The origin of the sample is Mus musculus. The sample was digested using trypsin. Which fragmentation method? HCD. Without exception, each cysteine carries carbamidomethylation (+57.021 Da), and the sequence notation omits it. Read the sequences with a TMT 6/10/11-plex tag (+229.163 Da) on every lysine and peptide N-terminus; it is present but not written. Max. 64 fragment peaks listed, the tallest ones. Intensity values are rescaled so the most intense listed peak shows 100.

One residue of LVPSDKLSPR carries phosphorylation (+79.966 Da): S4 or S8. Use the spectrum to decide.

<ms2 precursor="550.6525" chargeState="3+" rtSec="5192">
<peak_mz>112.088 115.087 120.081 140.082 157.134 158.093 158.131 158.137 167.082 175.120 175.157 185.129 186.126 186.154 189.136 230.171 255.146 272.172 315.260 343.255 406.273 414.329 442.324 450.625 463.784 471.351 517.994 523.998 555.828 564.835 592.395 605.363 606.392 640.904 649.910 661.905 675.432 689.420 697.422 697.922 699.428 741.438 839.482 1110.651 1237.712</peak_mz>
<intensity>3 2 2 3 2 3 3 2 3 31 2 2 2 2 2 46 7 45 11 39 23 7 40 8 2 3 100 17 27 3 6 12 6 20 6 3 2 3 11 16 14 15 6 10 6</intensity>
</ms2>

Ion evidence (b7++ at 606.392 and b5 at 741.438) fits S8, not S4. S8 carries the modification: LVPSDKLS(+79.97)PR.

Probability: 99%
Peak assignments:
112.088 → immonium R-NH3
158.093 → y1-NH3
175.120 → y1
230.171 → tag ion
255.146 → y2-NH3
272.172 → y2
315.260 → a1
343.255 → b1
406.273 → y5-H3PO4++
414.329 → a2
442.324 → b2
463.784 → y6-H3PO4++
471.351 → internal KL
517.994 → prec-H3PO4+++
555.828 → y8-H3PO4++
605.363 → y9-H3PO4++
606.392 → b7++
640.904 → b8-H3PO4++
741.438 → b5
1110.651 → y8-H3PO4